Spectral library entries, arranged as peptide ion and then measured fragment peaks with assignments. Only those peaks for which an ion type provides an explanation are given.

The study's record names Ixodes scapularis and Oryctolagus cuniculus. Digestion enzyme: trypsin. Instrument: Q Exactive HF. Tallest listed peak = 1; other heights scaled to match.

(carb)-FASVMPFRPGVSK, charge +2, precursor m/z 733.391
104.054 | 0.01 <imm M>
120.082 | 0.29 <imm F>
129.103 | 0.08 <y1-H2O>
130.087 | 0.03 <y1-NH3>
147.114 | 0.06 <y1>
159.114 | 0.03 <int. SV-CO>
163.088 | 0.25 <a1>
187.109 | 0.05 <int. SV>
191.083 | 0.34 <b1>
234.146 | 0.07 <y2>
240.136 | 0.07 <int. ASV-H2O>
258.148 | 0.03 <int. ASV>
262.120 | 0.31 <b2>
321.158 | 0.05 <a3>
331.142 | 0.93 <b3-H2O>
349.152 | 0.17 <b3>
401.231 | 0.04 <int. PFR>
420.227 | 0.01 <a4>
430.211 | 0.53 <b4-H2O>
444.262 | 0.14 <y8++>
448.223 | 0.10 <b4>
487.291 | 0.10 <y5>
509.781 | 0.09 <y9++>
602.830 | 0.07 <y11++>
638.352 | 0.03 <y12++>
643.391 | 0.04 <y6>
790.462 | 0.03 <y7>
869.507 | 0.03 <y8-H2O>
870.494 | 0.03 <y8-NH3>
887.516 | 1.00 <y8>
979.482 | 0.02 <b8>
1000.539 | 0.03 <y9-H2O>
1018.558 | 0.45 <y9>
1117.626 | 0.08 <y10>
1204.659 | 0.09 <y11>
1275.692 | 0.02 <y12>
Conf.: probable

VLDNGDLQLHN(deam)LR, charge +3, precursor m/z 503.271
110.072 | 0.98 <imm H>
158.094 | 0.08 <y1-NH3>
175.120 | 0.41 <y1>
185.166 | 1.00 <a2>
213.161 | 0.23 <b2>
288.205 | 0.94 <y2>
403.234 | 0.14 <y3>
447.767 | 0.08 <y7++>
533.791 | 0.12 <y9++>
540.293 | 0.30 <y4>
648.323 | 0.10 <y11++>
653.382 | 0.31 <y5>
Conf.: secure

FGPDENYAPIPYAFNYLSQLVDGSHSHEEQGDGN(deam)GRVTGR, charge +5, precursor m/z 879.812
323.195 | 0.71 <y6++>
329.185 | 0.08 <int. LSQ>
332.163 | 0.43 <int. YAP>
409.220 | 0.55 <y8++>
425.184 | 0.08 <int. FNY>
479.235 | 0.08 <int. PYAF>
496.221 | 0.13 <int. YAFN>
593.276 | 0.17 <int. PYAFN>
627.616 | 0.17 <y18+++>
643.240 | 0.13 <b6-NH3>
645.383 | 0.33 <y6>
660.266 | 0.13 <b6>
665.958 | 0.09 <y19+++>
698.983 | 0.21 <y20+++>
736.679 | 0.17 <y21+++>
756.341 | 0.18 <int. PYAFNY>
800.362 | 0.11 <y15++>
806.305 | 0.24 <b7-NH3>
808.378 | 0.38 <y23+++>
817.434 | 0.25 <y8>
823.331 | 0.19 <b7>
846.070 | 0.27 <y24+++>
868.897 | 0.07 <y16++>
876.356 | 0.14 <b8-H2O>
877.345 | 0.41 <b8-NH3>
894.368 | 0.68 <b8>
900.424 | 0.20 <y25+++>
931.917 | 0.07 <y18-H2O++>
932.427 | 0.10 <y18-H2O++ iso1>
938.444 | 0.17 <y26+++>
940.922 | 0.48 <y18++>
987.470 | 0.16 <y27+++>
991.422 | 0.07 <b9>
998.437 | 0.25 <y19++>
1011.149 | 0.12 <y28+++>
1047.973 | 0.23 <y20++>
1086.498 | 0.11 <b10-H2O>
1087.484 | 0.24 <b10-NH3>
1097.850 | 0.28 <y30+++>
1104.508 | 1.00 <b10>
1168.542 | 0.07 <y22++>
1212.065 | 0.17 <y23++>
1268.605 | 0.08 <y24++>
1435.654 | 0.09 <b13>
Conf.: secure